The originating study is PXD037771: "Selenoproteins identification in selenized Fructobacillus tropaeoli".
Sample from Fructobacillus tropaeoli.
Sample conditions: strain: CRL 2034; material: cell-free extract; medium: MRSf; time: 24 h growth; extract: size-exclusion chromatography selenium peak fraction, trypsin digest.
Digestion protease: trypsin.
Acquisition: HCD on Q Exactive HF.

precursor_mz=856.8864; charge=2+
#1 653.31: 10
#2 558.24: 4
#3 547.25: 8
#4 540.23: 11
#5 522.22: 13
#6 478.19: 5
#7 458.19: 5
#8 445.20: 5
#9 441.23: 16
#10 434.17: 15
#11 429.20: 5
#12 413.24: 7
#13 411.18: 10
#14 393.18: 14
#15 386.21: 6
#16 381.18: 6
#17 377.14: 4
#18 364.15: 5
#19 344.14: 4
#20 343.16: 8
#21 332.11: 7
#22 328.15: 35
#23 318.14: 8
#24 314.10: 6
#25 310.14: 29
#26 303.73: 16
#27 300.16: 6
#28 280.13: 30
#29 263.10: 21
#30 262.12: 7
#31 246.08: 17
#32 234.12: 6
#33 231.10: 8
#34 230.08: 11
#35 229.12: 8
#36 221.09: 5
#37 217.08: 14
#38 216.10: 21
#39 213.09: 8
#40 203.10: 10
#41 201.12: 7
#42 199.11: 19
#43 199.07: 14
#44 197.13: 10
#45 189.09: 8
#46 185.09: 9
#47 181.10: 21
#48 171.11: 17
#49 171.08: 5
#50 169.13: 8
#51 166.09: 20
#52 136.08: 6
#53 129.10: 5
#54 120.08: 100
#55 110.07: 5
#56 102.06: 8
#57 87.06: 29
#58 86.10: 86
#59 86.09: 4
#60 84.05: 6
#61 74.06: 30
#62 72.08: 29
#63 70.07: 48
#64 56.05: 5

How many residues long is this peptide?
Residue count: 15.

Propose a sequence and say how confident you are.
1) ETPTELGFNDIDTNF - 99%

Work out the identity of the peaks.
70.07 → imm P
74.06 → imm T
84.05 → imm E-H2O
86.10 → imm L/I
87.06 → imm N
102.06 → a1
120.08 → imm F
166.09 → y1
171.11 → internal-LG
181.10 → internal-TP-H2O
189.09 → internal-DT-CO
199.07 → internal-DT-H2O
199.11 → internal-TP
201.12 → internal-DI-CO
203.10 → a2
213.09 → b2-H2O
216.10 → internal-TN
217.08 → internal-DT
229.12 → internal-DI
230.08 → internal-ND
231.10 → b2
262.12 → y2-H2O
263.10 → y2-NH3
280.13 → y2
300.16 → a3
310.14 → b3-H2O
328.15 → b3
343.16 → internal-NDI
344.14 → internal-DID
364.15 → y3-NH3
377.14 → internal-FND
381.18 → y3
411.18 → b4-H2O
434.17 → internal-GFND
441.23 → internal-PTEL
458.19 → internal-NDID
478.19 → y4-H2O
540.23 → b5-H2O
558.24 → b5
653.31 → b6-H2O

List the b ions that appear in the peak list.
b2, b3 and b5.

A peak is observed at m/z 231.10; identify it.
The signal at m/z 231.10 is annotated b2: the first 2 residues (ET), charge 1+.

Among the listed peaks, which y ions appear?
y1, y2 and y3.